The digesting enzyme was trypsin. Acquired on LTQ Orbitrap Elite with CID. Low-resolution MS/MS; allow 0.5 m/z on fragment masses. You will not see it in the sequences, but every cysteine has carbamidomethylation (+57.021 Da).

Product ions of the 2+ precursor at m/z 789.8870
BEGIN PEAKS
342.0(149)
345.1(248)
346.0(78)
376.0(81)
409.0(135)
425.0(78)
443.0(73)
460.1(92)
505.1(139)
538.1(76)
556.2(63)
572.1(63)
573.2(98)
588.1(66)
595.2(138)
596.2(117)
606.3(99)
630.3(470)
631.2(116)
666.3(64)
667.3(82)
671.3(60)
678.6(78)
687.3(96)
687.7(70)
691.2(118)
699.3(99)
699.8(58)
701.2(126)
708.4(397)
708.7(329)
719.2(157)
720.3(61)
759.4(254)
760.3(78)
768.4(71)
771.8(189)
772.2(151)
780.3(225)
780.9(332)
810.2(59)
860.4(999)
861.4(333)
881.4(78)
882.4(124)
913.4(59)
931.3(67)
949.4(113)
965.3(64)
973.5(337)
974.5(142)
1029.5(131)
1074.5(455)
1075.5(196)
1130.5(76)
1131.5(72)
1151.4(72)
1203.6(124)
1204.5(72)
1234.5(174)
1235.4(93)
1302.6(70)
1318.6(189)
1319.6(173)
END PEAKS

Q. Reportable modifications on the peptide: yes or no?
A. No reportable modification.

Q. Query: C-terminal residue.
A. The residue is arginine (R).

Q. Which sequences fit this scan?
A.
* YPDETITEGLDGLR [99%]

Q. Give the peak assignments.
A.
- 860.4: y8
- 630.3: y6
- 1074.5: y10
- 708.4: y13^2+
- 973.5: y9
- 861.4: y8 isotope
- 780.9: parent-H2O^2+
- 759.4: y7
- 345.1: y3
- 1075.5: y10 isotope
- 1318.6: y12
- 1234.5: b11
- 1319.6: y12 isotope
- 719.2: b6
- 974.5: y9 isotope
- 505.1: b4
- 701.2: b6-H2O
- 1203.6: y11
- 691.2: a6
- 631.2: y6 isotope
- 949.4: b8
- 699.3: y13-H2O^2+
- 606.3: b5
- 573.2: y5
- 1235.4: b11 isotope
- 460.1: y4
- 376.0: b3
- 760.3: y7 isotope
- 1204.5: y11 isotope
- 931.3: b8-H2O
- 588.1: b5-H2O
- 556.2: y5-NH3
- 720.3: b6 isotope

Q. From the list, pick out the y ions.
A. y3, y4, y5, y6, y7, y8, y9, y10, y11, y12 and y13.

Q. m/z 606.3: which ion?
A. The ion at m/z 606.3 is b5, corresponding to the first 5 residues (YPDET), charge 1+.

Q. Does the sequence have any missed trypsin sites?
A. Missed cleavages: none.